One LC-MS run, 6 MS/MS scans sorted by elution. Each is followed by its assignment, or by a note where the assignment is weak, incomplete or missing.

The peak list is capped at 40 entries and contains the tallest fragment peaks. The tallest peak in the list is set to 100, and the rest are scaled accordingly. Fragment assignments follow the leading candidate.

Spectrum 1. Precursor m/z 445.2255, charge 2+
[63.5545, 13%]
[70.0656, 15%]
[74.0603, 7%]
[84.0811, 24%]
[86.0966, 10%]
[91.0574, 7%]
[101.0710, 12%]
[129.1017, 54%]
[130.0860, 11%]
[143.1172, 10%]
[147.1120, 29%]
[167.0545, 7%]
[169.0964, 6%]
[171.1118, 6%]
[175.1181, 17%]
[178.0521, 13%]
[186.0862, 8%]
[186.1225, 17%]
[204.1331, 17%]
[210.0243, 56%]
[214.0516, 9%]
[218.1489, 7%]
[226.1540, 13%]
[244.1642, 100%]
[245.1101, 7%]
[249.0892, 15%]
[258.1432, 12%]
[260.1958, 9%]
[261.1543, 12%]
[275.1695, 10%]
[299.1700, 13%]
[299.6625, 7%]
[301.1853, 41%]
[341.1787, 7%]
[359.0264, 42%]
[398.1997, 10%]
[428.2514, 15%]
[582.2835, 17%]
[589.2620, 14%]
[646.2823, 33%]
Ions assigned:
  244.1642 y2
  129.1017 y1-H2O
  646.2823 b5
  147.1120 y1
  84.0811 immonium K-NH3
  249.0892 b2
  70.0656 immonium P
  226.1540 y2-H2O
  130.0860 y1-NH3
  74.0603 a1
  341.1787 y3-H2O
First choice: TM[Oxidation]K[Carbamidomethyl]PDPK (0.25) or TM[Oxidation]KPD[Carbamidomethyl]PK (0.05)
Same sequence; the site is what is uncertain.

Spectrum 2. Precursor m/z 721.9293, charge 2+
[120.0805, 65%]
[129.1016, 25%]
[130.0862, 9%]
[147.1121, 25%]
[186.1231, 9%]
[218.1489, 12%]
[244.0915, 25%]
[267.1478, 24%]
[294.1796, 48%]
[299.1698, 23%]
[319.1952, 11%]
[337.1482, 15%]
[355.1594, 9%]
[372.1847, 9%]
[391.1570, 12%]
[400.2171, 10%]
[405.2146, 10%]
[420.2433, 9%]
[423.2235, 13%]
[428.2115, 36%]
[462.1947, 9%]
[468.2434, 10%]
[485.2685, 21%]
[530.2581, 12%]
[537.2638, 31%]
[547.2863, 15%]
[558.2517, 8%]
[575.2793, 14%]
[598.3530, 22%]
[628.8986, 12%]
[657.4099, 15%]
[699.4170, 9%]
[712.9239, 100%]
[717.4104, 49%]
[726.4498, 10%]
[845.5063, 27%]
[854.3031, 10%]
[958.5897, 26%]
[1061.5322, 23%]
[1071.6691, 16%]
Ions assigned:
  712.9239 p-H2O++
  717.4104 y7
  845.5063 y8
  958.5897 y9
  147.1121 y1
  129.1016 y1-H2O
  244.0915 b2
  598.3530 b5
  485.2685 b4
  1071.6691 y10
  628.8986 y12++
  218.1489 y2
  319.1952 y3
  726.4498 b6
  468.2434 b4-NH3
  186.1231 internal-GK
  420.2433 y4
  130.0862 y1-NH3
  372.1847 b3
  355.1594 b3-NH3
First choice: [Carbamidomethyl]-EGKLLKPSITTAK (0.55) or EGK[Carbamidomethyl]LLKPSITTAK (0.15)
Same sequence; the site is what is uncertain.

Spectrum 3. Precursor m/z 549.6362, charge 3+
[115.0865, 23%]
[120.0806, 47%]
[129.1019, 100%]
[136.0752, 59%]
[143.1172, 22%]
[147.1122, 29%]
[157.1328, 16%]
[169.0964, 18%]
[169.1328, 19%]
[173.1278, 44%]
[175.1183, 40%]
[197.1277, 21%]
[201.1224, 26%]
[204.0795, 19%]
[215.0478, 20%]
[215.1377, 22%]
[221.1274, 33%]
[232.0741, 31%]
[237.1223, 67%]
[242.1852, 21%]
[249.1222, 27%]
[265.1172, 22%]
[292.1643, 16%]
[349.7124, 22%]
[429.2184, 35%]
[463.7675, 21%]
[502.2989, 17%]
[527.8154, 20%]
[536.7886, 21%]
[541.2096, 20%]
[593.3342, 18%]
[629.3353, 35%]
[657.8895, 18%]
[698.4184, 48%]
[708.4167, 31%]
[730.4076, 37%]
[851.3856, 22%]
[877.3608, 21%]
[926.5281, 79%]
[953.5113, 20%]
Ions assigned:
  129.1019 y1-H2O
  926.5281 y10
  120.0806 immonium F
  730.4076 y8
  232.0741 b2
  708.4167 y14++
  147.1122 y1
  463.7675 y10++
  527.8154 y11++
  204.0795 a2
  657.8895 y13++
First choice: AC[Carbamidomethyl]TFLKPVGGGEAIVK (0.90)

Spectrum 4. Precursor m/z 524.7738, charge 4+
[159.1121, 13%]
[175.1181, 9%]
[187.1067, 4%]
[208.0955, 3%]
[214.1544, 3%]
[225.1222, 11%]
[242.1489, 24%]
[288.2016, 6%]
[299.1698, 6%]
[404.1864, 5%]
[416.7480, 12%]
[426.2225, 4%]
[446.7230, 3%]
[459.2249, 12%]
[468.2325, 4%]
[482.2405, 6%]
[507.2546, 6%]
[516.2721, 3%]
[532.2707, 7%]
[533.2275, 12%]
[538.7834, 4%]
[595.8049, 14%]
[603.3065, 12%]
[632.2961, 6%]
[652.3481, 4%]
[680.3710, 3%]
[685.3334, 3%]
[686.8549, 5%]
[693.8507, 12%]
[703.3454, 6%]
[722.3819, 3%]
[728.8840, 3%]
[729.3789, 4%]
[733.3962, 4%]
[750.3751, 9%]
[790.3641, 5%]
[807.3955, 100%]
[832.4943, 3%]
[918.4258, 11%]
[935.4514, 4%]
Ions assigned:
  595.8049 b10++
  533.2275 y4
  175.1181 y1
  632.2961 y5
  299.1698 internal-AIN
  482.2405 b8++
  790.3641 y7
  686.8549 b12-H2O++
  404.1864 y3
  652.3481 b11++
  538.7834 b9++
  722.3819 b13-H2O++
  446.7230 b7++
First choice: WSERPVHAINISAVENDR picked at isotope +3 (0.90)

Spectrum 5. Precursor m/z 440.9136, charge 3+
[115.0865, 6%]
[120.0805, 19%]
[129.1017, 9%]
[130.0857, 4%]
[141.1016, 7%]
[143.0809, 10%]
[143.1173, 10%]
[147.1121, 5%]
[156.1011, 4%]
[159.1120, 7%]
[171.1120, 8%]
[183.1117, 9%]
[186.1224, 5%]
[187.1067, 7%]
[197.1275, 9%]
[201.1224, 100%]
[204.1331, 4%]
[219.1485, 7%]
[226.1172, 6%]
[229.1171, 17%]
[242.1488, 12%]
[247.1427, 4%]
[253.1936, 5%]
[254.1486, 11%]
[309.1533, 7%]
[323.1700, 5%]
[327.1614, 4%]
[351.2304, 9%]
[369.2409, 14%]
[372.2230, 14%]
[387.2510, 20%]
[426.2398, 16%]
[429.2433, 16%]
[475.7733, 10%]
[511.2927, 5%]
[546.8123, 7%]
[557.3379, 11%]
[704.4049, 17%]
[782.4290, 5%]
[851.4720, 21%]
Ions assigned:
  201.1224 a2
  851.4720 y6
  120.0805 immonium F
  704.4049 y5
  229.1171 b2
  426.2398 y6++
  372.2230 y3
  242.1488 internal-AAV
  557.3379 y4
  143.1173 internal-AV-CO
  143.0809 internal-AA
  475.7733 y7++
  129.1017 y1-H2O
  171.1120 internal-AV
  546.8123 y9++
  219.1485 internal-VF-CO
  115.0865 internal-AA-CO
  226.1172 internal-PQ
  511.2927 y8++
  147.1121 y1
  130.0857 y1-NH3
  247.1427 internal-VF
First choice: DLAAVFFK[Carbamidomethyl]PQK (0.35) or DLAAVFFKPQK[Carbamidomethyl] (0.35)
Same sequence; the site is what is uncertain.

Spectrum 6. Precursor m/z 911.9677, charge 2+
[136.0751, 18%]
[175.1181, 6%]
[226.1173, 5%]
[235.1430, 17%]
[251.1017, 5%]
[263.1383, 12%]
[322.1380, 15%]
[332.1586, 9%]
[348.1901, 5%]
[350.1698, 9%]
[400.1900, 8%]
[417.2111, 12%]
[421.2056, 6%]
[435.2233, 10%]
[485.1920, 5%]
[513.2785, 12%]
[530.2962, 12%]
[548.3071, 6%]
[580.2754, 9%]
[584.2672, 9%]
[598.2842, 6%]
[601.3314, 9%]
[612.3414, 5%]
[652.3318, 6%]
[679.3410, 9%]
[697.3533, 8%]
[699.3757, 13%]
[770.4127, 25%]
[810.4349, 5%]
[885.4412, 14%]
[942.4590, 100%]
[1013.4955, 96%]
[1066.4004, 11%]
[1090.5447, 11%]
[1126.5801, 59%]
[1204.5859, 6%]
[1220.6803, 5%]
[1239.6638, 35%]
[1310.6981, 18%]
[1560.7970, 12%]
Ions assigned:
  942.4590 y9
  1013.4955 y10
  1126.5801 y11
  1239.6638 y12
  770.4127 y7
  136.0751 immonium Y
  1310.6981 y13
  235.1430 a2
  322.1380 internal-SYA
  885.4412 y8
  699.3757 y6
  1560.7970 y15
  263.1383 b2
  513.2785 y4
  435.2233 internal-SYAL
  584.2672 b5
  332.1586 b3-H2O
  679.3410 b6-H2O
  350.1698 b3
  697.3533 b6
  400.1900 y3
  175.1181 y1
  421.2056 internal-VSYA
  612.3414 y5
  348.1901 internal-YAL
  810.4349 b7
  251.1017 internal-SY
First choice: YVSYALLAGDASVLQD[Dehydrated]R (0.85)

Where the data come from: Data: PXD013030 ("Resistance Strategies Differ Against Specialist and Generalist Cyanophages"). Protease used: trypsin. Instrument: Q Exactive (fragmentation by HCD).